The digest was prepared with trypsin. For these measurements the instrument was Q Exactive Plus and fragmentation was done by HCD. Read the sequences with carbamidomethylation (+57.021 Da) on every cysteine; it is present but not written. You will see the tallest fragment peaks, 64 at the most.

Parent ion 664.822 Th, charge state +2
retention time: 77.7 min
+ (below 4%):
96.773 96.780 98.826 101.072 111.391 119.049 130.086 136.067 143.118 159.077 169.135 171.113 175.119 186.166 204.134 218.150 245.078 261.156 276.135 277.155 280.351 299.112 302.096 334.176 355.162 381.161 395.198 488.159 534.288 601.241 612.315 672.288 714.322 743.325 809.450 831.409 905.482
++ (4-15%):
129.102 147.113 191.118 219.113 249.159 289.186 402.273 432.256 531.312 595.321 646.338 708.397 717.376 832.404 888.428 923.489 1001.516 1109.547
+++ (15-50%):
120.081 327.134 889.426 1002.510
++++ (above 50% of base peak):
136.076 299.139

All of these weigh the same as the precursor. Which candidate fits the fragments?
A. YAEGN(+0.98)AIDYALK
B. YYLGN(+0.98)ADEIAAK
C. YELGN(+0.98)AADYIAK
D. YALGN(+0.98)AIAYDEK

B, YYLGN(+0.98)ADEIAAK. Count of matched b and y ions: 1 for A, 11 for B, 2 for C and 1 for D.

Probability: 99%
Fragment ions:
129.102	y1-H2O
130.086	y1-NH3
136.076	immonium Y
143.118	LG-CO internal
147.113	y1
171.113	LG internal
218.150	y2
245.078	DE internal
249.159	YL-CO internal
277.155	YL internal
289.186	y3
299.139	a2
302.096	N(+0.98)AD internal
327.134	b2
334.176	YLG internal
402.273	y4
531.312	y5
646.338	y6
717.376	y7
832.404	y8
889.426	y9
1002.510	y10